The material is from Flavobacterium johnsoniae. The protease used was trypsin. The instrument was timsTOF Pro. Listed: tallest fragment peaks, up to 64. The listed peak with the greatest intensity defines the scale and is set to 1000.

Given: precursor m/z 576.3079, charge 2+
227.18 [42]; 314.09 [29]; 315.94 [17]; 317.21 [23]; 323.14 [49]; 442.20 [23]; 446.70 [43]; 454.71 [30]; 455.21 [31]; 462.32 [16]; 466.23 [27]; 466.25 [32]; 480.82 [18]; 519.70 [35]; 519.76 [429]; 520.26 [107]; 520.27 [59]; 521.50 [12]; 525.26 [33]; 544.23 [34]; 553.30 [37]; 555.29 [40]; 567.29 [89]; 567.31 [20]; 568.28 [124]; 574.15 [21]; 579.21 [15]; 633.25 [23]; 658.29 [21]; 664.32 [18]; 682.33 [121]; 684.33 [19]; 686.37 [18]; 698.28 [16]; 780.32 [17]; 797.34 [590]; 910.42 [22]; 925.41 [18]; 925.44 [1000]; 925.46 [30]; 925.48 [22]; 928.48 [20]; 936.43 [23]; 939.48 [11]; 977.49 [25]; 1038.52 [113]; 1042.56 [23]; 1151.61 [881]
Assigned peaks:
* 466.25 = y3
* 567.29 = y4
* 682.33 = y5
* 797.34 = y6
* 925.44 = y7
* 1038.52 = y8
* 519.76 = y8++
* 227.18 = b2
* 686.37 = b6
* 977.49 = b8
* 780.32 = y6-NH3
* 454.71 = y7-NH3++
* 567.31 = b5-H2O
* 1151.61 = parent
Peptide candidates:
1) ILKDDTQYR | 0.99
Molecular formula: C50H82N14O17 | Precursor error: +2.6 ppm | Explained intensity: 76% | Bonds covered: 7 of 8 | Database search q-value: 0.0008 | Measured neutral mass: 1150.601 Da | Peptide ends: one end was not made by the enzyme | Stretches of unproven order: Q7-Y8